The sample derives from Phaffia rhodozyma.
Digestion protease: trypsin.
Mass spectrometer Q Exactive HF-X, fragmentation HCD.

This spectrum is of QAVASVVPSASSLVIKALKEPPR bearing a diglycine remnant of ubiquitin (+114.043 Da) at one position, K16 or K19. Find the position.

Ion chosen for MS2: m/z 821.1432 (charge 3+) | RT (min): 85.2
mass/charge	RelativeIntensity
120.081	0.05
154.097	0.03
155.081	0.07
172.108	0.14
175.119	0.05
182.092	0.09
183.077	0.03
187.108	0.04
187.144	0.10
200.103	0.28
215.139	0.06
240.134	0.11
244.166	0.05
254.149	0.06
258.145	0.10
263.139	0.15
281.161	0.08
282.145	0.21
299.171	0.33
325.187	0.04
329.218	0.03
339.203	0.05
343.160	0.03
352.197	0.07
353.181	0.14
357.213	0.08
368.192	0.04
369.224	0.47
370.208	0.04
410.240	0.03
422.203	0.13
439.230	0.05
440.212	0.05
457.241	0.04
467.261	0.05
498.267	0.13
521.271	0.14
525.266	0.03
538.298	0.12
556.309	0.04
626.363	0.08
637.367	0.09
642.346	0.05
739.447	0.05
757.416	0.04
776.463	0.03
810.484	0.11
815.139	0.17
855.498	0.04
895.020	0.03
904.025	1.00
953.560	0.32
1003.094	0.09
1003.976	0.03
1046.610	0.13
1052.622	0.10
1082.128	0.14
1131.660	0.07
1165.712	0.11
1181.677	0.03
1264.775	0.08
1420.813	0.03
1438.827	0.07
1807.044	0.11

For y5 at 626.363, y6 at 739.447 and y7 at 810.484, K16 gives a match and placement on K19 gives none. The site is K16, and the peptide is written QAVASVVPSASSLVIK(gg)ALKEPPR.

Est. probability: 99%
Fragment assignments:
* 904.025 = y16++
* 369.224 = y3
* 299.171 = b3
* 953.560 = y17++
* 200.103 = b2
* 282.145 = b3-NH3
* 815.139 = p-H2O+++
* 353.181 = b4-NH3
* 1082.128 = y20++
* 172.108 = a2
* 498.267 = y4
* 1046.610 = y19++
* 538.298 = b6-H2O
* 1165.712 = y9
* 1807.044 = y16
* 810.484 = y7
* 240.134 = int KE-H2O
* 1052.622 = y8
* 258.145 = int KE
* 182.092 = b2-H2O
* 637.367 = b7-H2O
* 1003.094 = y18++
* 281.161 = b3-H2O
* 626.363 = y5
* 1264.775 = y10
* 357.213 = int VASV
* 352.197 = b4-H2O
* 1131.660 = y21++
* 439.230 = b5-H2O
* 739.447 = y6
* 440.212 = b5-NH3
* 175.119 = y1
* 187.108 = int SV
* 855.498 = y15++
* 457.241 = b5
* 370.208 = b4
* 556.309 = b6
* 895.020 = y16-H2O++
* 183.077 = b2-NH3
* 776.463 = y13++
* 343.160 = int PSAS